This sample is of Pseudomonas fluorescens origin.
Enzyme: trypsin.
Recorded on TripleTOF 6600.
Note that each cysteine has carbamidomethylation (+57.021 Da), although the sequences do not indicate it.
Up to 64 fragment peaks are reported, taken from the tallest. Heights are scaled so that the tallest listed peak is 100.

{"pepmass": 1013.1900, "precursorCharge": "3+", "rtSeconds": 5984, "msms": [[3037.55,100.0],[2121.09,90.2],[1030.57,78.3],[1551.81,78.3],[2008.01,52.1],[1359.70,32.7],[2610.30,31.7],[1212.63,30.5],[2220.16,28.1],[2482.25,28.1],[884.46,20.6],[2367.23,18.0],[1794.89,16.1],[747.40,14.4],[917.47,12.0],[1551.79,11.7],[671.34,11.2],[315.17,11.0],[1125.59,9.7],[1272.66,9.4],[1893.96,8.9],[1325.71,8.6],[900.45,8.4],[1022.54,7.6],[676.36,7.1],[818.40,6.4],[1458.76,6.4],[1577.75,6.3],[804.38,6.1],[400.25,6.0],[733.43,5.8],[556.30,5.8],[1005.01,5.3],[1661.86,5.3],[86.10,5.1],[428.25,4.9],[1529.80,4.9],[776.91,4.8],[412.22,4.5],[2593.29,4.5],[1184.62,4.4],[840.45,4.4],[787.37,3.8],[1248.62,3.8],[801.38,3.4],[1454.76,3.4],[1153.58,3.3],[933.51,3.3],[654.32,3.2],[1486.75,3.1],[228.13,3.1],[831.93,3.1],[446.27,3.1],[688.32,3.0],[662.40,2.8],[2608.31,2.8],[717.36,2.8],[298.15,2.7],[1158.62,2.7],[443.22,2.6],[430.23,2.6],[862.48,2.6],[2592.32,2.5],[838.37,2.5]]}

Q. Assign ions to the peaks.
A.
* 446.27 = y4
* 676.36 = y6
* 747.40 = y7
* 884.46 = y8
* 1125.59 = y10
* 1212.63 = y11
* 1325.71 = y12
* 1454.76 = y13
* 1551.81 = y14
* 1794.89 = y16
* 1893.96 = y17
* 2008.01 = y18
* 2121.09 = y19
* 2220.16 = y20
* 2367.23 = y21
* 2482.25 = y22
* 2610.30 = y23
* 315.17 = b3
* 428.25 = b4
* 556.30 = b5
* 671.34 = b6
* 818.40 = b7
* 917.47 = b8
* 1030.57 = b9
* 1486.75 = b13
* 2592.32 = b23
* 1661.86 = y15-H2O
* 831.93 = y15-NH3(2+)
* 2593.29 = y23-NH3
* 654.32 = b6-NH3
* 801.38 = b7-NH3
* 900.45 = b8-NH3
* 400.25 = a4
* 1458.76 = a13
* 3037.55 = prec
* 228.13 = int NL
* 443.22 = int SNLQ
* 86.10 = imm L/I

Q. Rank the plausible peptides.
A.
1. ISNLQDFVLNVDQPEISLQHATESALR: confident

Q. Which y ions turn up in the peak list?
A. y4, y6, y7, y8, y10, y11, y12, y13, y14, y16, y17, y18, y19, y20, y21, y22 and y23.

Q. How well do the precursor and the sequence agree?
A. Error -1.1 ppm vs. calculated m/z 1013.1912.